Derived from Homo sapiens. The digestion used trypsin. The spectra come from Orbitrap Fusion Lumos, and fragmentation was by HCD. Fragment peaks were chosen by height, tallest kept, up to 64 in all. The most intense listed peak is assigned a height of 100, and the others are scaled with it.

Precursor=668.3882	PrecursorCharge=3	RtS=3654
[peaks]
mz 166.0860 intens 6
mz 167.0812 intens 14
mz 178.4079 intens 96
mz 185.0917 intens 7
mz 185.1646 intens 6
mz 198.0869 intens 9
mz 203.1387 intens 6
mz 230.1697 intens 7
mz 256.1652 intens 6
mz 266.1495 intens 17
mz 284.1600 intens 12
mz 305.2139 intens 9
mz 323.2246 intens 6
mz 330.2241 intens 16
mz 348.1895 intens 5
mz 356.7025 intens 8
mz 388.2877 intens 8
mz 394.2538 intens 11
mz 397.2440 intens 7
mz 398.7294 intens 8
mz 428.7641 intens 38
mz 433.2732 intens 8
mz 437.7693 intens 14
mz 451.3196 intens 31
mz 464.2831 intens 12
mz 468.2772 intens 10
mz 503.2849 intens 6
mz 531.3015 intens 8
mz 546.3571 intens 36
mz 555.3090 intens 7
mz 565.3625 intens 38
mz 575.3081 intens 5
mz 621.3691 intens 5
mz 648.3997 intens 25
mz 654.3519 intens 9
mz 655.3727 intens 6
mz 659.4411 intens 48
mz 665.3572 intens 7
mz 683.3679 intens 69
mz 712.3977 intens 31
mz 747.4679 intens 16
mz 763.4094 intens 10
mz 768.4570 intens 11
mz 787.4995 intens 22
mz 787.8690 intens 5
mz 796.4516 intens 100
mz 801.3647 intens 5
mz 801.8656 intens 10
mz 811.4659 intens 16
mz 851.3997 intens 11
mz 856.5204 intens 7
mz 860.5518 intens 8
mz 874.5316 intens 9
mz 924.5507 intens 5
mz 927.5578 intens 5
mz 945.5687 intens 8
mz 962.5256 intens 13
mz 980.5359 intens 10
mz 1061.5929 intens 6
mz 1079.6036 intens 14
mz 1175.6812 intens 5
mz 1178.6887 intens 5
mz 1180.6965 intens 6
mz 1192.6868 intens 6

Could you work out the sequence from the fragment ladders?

The precursor ion at m/z 668.3882 carries charge 3+, so its neutral mass is 2002.143 Da.

Reading the y ions from the C-terminus, with water plus a proton (19.018) as the start:
y1 451.3196: +432.3018 = K(+304.21)
y2 565.3625: +114.0429 = N
y3 712.3977: +147.0352 = M(+15.99)
y4 811.4659: +99.0682 = V
y5 924.5507: +113.0848 = L/I
Intact peptide (MH+) less the final y ion: 1078.60 = an unassigned stretch

b series, N-terminal residue first, counted from a proton (1.007):
b1 468.2772: +467.2699 = Y with the terminal +304.21
b2 555.3090: +87.0318 = S
b3 683.3679: +128.0589 = Q
b4 796.4516: +113.0837 = L/I
b6 980.5359: +184.0843 = perhaps P + S (order unknown)
b7 1079.6036: +99.0677 = V
b8 1192.6868: +113.0832 = L/I

Combined: [+304.2071]-YSQL<gap 184.0843>VLVM[+15.9949]NK[+304.2071]. These steps give only the mass of each gap. L is written for L/I.

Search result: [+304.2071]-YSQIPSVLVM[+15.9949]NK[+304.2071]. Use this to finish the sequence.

184.0843 = PS (calculated 184.085)
The whole peptide comes to 2002.142 Da, against 2002.143 measured.

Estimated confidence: 0.99
Identified fragments: 451.32 (y1); 565.36 (y2); 712.40 (y3); 356.70 (y3^2); 811.47 (y4); 924.55 (y5); 468.28 (b1); 555.31 (b2); 683.37 (b3); 796.45 (b4); 980.54 (b6); 1079.60 (b7); 1192.69 (b8); 648.40 (y3-CH4SO); 348.19 (y3-NH3^2); 747.47 (y4-CH4SO); 860.55 (y5-CH4SO); 665.36 (b3-H2O); 962.53 (b6-H2O); 1061.59 (b7-H2O); 655.37 (a3); 768.46 (a4); 167.08 (internal-PS-H2O); 185.09 (internal-PS); 266.15 (internal-PSV-H2O); 284.16 (internal-PSV); 397.24 (internal-IPSV); 305.21 (tag ion)